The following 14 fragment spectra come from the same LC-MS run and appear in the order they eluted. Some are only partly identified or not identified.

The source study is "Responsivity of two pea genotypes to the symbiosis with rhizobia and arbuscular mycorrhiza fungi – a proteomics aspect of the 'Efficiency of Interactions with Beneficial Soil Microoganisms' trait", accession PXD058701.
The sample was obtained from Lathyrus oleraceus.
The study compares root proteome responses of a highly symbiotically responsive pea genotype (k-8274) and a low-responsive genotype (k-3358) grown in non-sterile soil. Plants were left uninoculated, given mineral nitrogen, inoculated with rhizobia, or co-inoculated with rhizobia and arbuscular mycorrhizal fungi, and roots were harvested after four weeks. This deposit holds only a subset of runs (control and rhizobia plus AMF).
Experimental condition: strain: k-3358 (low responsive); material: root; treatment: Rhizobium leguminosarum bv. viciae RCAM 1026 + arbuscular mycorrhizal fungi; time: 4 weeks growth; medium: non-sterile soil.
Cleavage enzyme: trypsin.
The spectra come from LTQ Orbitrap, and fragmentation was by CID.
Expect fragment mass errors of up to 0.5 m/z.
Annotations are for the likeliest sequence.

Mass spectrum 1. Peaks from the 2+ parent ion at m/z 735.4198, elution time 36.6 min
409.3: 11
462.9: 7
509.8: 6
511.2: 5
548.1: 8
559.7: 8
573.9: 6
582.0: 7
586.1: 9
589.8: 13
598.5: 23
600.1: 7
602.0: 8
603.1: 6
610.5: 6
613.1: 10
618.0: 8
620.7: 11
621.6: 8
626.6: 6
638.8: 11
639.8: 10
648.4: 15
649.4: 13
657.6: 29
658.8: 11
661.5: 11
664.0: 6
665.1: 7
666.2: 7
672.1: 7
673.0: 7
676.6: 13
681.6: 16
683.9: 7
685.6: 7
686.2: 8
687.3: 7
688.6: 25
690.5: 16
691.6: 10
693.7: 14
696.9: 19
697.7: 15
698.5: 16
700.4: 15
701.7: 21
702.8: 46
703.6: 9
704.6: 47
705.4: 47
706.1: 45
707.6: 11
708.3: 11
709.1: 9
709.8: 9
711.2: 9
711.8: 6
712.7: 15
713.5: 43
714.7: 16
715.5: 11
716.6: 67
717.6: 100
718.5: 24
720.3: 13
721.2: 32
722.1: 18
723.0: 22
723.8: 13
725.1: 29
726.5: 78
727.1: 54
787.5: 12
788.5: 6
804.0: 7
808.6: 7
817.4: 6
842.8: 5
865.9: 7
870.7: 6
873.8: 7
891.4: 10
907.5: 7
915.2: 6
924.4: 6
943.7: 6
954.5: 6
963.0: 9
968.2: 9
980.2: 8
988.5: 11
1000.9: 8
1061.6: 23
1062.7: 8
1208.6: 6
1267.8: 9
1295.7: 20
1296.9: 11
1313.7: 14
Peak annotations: no assignments
Rank 1: unidentified

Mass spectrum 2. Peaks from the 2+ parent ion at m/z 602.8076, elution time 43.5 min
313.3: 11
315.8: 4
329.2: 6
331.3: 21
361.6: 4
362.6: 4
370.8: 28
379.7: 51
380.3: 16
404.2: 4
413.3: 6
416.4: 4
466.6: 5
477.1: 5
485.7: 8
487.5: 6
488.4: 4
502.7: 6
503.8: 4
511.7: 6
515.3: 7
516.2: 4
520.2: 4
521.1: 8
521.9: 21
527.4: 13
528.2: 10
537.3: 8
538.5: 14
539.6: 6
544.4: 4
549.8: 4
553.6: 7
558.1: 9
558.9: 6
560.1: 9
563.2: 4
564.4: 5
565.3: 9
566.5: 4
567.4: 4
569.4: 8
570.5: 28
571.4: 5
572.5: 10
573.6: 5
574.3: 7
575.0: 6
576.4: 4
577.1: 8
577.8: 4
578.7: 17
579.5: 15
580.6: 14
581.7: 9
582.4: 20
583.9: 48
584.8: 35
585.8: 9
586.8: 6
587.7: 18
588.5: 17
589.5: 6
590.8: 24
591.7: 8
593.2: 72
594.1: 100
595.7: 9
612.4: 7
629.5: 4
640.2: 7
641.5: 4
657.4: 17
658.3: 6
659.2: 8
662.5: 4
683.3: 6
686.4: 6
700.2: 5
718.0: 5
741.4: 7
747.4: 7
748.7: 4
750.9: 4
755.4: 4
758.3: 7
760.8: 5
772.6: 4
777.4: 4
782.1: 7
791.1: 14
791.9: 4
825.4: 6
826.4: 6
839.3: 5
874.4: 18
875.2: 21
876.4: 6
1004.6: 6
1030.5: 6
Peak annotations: no assignments
Rank 1: no peptide assigned

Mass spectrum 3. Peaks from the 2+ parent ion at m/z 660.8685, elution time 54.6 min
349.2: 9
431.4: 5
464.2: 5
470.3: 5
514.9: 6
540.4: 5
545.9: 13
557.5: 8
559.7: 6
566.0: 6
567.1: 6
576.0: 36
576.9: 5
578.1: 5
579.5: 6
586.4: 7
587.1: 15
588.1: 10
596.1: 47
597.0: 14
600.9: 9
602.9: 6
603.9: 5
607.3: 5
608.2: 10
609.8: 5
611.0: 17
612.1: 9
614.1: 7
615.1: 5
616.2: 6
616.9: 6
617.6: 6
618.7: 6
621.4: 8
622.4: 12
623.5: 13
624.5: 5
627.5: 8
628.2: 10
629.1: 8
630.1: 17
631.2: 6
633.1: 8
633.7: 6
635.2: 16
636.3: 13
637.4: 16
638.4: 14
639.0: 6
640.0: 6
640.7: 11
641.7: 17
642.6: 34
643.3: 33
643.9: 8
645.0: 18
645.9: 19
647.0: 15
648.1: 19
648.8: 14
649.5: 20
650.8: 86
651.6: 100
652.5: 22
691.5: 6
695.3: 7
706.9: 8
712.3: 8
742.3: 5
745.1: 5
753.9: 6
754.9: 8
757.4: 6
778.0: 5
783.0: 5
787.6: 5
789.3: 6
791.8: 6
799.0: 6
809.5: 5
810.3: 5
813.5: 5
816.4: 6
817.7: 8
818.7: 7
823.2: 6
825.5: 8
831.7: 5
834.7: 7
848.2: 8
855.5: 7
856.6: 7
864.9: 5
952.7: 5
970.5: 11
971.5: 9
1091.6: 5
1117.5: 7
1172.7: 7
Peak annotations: no assignments
Rank 1: no peptide assigned

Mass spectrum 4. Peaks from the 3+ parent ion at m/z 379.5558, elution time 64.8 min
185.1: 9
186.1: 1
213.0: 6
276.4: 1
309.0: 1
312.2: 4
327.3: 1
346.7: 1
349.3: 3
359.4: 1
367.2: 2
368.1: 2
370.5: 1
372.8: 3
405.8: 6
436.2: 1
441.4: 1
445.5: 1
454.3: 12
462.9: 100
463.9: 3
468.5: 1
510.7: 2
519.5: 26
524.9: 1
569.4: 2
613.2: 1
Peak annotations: 462.9 y8 2+, 519.5 y9 2+, 213.0 b2
Rank 1: VLRNEGVPPR - favoured

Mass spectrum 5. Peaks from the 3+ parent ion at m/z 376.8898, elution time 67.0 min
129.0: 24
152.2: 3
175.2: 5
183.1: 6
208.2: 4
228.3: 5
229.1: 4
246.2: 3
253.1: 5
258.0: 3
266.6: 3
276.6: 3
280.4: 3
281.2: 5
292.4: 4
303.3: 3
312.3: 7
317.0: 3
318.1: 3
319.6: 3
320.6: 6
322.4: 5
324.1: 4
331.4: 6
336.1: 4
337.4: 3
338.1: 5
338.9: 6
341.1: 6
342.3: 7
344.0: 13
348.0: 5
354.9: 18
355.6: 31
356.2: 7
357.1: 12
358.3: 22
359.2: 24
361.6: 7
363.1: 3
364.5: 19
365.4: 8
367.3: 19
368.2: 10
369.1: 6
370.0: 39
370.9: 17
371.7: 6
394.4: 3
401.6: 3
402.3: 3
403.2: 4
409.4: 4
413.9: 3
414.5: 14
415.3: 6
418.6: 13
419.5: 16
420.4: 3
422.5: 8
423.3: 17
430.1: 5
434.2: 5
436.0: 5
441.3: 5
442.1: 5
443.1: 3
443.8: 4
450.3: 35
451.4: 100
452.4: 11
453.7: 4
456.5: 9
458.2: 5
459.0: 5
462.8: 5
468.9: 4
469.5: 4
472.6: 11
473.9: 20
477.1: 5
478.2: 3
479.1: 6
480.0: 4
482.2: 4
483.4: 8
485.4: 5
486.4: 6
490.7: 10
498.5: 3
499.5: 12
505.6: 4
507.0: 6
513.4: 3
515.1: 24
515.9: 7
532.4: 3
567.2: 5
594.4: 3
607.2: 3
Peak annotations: no assignments
Rank 1: no reliable match

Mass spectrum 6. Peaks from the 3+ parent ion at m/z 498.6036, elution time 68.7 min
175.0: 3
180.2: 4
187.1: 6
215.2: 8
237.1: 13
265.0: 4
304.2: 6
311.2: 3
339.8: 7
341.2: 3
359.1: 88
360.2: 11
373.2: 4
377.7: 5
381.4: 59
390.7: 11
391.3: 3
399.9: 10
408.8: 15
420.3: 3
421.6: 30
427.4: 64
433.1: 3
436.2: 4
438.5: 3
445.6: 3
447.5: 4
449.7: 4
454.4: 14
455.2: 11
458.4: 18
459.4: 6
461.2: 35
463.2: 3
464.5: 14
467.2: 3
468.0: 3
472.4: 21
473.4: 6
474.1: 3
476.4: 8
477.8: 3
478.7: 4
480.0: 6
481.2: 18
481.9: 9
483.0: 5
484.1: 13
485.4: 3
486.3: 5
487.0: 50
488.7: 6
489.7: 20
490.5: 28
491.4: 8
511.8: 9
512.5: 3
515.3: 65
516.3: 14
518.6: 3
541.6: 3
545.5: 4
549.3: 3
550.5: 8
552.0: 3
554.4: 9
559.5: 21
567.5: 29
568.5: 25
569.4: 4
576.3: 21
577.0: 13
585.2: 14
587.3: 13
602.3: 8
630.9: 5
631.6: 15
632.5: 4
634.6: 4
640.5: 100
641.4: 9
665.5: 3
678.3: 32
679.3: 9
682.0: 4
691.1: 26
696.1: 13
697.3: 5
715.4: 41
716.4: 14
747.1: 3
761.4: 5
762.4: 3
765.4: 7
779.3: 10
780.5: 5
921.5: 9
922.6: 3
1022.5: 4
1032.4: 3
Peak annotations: 640.5 y11 2+, 359.1 y3, 515.3 y5, 427.4 y11 3+, 381.4 y7-H2O 2+, 715.4 b6, 461.2 y12 3+, 678.3 y6, 567.5 y10-H2O 2+, 490.5 b8 2+, 691.1 y12 2+, 576.3 y10 2+, 472.4 b4, 559.5 b10-H2O 2+ or a5, 458.4 y4, 408.8 b7 2+, 516.3 y5 13C, 716.4 b6 13C, 454.4 y8 2+ or b4-H2O, 587.3 b5, 390.7 y7 2+, 360.2 y3 13C, 399.9 b7-H2O 2+, 779.3 y7, 679.3 y6 13C, 511.8 y9 2+, 215.2 b2, 339.8 y6 2+, 473.4 b4 13C, 187.1 a2, 459.4 y4 13C, 780.5 y7 13C, 1022.5 y9, 175.0 y1
Rank 1: LTKEDKTYGVPSR - secure

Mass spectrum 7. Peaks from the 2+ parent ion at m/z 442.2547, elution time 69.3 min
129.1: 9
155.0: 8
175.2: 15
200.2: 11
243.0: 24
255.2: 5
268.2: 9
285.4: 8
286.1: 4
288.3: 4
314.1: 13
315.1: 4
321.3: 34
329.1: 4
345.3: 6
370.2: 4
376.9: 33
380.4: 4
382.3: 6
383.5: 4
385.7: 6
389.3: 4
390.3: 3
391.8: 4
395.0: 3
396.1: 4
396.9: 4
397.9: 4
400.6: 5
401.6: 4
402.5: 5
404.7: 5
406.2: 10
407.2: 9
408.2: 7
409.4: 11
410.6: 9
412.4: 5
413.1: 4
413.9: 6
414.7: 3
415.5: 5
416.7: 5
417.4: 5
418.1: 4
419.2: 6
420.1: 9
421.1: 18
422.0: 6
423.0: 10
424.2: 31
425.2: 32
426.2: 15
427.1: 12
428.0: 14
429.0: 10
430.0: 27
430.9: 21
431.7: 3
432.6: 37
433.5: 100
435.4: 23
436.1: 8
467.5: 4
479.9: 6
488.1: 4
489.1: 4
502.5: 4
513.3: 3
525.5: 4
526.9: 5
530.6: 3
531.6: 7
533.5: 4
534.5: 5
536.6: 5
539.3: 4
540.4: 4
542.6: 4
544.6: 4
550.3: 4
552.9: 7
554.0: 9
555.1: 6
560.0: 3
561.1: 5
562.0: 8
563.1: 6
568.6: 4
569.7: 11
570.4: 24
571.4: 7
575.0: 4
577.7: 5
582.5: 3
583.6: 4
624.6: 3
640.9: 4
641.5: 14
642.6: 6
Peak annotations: 433.5 parent-H2O 2+, 321.3 y6 2+, 376.9 y7-H2O 2+, 424.2 b4-H2O, 570.4 y5, 243.0 b2, 175.2 y1, 641.5 y6, 314.1 b3, 571.4 y5 13C, 642.6 y6 13C, 345.3 y3, 286.1 a3, 539.3 b5, 288.3 y2
Rank 1: [Acetyl]-AEAKPGLR - uncertain

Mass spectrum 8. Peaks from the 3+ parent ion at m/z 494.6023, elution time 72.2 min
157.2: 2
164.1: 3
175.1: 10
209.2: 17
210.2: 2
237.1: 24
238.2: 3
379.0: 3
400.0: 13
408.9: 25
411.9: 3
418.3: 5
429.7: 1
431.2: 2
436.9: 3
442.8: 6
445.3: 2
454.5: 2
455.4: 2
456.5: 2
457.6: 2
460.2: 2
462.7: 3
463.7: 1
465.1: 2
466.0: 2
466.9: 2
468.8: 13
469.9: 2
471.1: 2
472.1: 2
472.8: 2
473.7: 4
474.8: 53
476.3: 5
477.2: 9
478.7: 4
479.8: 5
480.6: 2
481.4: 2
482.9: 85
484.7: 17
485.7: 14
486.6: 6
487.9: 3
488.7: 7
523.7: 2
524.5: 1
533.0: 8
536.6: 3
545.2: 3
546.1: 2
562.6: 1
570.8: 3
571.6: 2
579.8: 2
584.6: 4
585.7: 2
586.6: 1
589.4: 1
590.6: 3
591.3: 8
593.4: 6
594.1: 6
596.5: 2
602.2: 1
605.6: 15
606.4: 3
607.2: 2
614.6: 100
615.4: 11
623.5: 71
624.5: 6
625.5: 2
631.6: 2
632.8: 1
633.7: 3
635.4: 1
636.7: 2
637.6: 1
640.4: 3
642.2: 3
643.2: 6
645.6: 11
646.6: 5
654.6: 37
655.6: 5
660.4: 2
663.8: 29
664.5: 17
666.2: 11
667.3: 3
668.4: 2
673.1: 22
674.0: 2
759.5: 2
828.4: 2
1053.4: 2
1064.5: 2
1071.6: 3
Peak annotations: 614.6 y10-H2O 2+, 623.5 y10 2+, 654.6 b11 2+, 663.8 y11-H2O 2+, 408.9 y6 2+, 237.1 b2, 673.1 y11 2+, 209.2 a2, 666.2 b6, 175.1 y1, 533.0 b9 2+, 418.3 y3, 411.9 b7 2+, 667.3 b6 13C, 660.4 y5, 1064.5 b9, 579.8 y9 2+
Rank 1: HVSNLDRLESRR - secure

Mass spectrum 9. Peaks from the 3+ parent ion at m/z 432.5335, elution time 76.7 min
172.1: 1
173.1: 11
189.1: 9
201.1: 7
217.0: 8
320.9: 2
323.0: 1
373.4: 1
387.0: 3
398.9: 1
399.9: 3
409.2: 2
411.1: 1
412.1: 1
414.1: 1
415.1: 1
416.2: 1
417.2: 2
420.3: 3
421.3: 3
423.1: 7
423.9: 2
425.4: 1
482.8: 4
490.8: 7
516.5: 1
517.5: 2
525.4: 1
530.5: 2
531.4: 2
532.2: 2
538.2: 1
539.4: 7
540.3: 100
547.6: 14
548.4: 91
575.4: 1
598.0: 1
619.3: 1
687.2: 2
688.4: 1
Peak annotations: no assignments
Rank 1: not identified

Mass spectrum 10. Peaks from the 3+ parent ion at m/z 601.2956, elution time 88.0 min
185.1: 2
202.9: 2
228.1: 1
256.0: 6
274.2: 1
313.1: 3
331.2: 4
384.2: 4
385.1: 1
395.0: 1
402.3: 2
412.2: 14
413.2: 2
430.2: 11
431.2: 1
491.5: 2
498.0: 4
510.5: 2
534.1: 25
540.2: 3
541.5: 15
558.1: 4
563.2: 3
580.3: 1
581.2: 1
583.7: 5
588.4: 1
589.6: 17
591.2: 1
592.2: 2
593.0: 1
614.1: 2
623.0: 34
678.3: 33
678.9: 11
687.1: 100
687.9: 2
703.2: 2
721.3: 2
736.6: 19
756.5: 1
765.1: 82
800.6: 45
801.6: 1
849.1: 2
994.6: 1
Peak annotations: 687.1 y12 2+, 765.1 y14 2+, 800.6 y15 2+, 623.0 y11 2+, 534.1 y15 3+, 736.6 y13 2+, 541.5 y10 2+, 412.2 b5-H2O, 430.2 b5, 256.0 b3-H2O, 498.0 y9 2+, 331.2 b4, 558.1 b6, 313.1 b4-H2O, 540.2 b6-H2O, 563.2 y16 3+, 402.3 a5, 510.5 y14 3+, 413.2 b5-H2O 13C, 431.2 b5 13C
Rank 1: DSAGVQYSPTLQAHAEK - probable

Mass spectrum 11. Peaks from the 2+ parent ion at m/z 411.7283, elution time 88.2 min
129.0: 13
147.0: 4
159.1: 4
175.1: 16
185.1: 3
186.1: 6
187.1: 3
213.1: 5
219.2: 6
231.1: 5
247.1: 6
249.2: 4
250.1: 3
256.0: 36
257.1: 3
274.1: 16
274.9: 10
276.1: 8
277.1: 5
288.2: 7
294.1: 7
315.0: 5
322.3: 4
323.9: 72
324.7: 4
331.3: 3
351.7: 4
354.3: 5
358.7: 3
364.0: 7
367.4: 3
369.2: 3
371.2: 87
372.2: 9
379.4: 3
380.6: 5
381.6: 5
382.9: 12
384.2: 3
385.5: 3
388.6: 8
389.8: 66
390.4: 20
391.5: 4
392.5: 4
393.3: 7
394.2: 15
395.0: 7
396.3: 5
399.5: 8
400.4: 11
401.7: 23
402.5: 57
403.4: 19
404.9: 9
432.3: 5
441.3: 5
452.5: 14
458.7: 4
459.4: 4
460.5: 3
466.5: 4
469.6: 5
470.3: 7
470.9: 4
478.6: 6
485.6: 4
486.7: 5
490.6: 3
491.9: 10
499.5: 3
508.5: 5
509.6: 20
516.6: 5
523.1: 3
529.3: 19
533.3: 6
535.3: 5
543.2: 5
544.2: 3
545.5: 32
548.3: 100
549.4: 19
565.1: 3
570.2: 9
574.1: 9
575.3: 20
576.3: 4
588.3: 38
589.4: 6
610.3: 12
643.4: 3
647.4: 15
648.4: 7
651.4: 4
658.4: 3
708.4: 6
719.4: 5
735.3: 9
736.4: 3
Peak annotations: no assignments
Rank 1: no peptide assigned

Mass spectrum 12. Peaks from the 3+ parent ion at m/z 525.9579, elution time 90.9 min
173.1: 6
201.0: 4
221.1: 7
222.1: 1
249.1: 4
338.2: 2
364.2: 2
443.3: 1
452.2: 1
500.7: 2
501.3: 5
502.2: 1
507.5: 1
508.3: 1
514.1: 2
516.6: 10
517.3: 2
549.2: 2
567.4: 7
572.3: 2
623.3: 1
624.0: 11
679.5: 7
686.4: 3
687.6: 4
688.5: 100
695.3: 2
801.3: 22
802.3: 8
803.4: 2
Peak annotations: 688.5 y7 or y14 2+, 624.0 y13 2+, 516.6 y11 2+, 679.5 y14-H2O 2+, 567.4 y12 2+, 173.1 a2, 201.0 b2
Rank 1: SIELTEGTGAAGTIKK - probable

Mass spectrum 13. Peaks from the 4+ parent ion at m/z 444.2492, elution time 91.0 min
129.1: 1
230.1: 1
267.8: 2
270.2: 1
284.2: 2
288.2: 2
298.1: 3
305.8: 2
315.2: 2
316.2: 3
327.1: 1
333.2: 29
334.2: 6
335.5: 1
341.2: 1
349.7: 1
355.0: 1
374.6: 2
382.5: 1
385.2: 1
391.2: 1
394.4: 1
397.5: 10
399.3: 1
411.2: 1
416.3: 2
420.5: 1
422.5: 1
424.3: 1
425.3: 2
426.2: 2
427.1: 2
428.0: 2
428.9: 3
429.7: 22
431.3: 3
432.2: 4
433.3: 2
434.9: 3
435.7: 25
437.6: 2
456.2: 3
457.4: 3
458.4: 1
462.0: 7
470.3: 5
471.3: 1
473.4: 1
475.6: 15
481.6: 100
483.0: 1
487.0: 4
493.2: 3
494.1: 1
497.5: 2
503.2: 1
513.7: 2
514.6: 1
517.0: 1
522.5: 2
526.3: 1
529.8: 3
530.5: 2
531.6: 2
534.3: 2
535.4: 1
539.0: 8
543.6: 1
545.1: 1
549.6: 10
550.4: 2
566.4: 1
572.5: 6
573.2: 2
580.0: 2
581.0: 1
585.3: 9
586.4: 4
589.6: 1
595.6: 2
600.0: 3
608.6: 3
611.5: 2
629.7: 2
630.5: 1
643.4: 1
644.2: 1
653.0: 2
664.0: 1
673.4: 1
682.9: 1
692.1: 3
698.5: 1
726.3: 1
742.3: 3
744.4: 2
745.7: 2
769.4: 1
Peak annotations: no assignments
Rank 1: not identified

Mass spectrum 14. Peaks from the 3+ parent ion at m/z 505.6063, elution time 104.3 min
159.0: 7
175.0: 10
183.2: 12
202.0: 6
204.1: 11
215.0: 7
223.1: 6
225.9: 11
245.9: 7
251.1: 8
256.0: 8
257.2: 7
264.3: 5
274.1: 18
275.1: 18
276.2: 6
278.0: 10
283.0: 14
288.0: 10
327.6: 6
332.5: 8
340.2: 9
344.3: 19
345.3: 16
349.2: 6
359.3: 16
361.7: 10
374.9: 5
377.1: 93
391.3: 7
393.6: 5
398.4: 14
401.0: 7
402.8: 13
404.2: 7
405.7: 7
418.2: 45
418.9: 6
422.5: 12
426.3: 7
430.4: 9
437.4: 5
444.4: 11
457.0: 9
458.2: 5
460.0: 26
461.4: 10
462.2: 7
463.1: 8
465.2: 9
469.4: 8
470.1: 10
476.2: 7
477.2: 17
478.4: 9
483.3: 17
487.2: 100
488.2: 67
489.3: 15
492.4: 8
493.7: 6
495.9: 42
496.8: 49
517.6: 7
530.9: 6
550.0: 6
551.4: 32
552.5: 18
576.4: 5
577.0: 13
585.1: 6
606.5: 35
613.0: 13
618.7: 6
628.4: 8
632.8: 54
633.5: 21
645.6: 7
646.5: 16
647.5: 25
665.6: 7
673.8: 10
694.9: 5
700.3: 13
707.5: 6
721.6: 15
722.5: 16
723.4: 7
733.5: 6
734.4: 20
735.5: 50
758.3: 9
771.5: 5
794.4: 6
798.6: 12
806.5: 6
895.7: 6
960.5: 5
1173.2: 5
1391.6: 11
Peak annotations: no assignments
Rank 1: no reliable match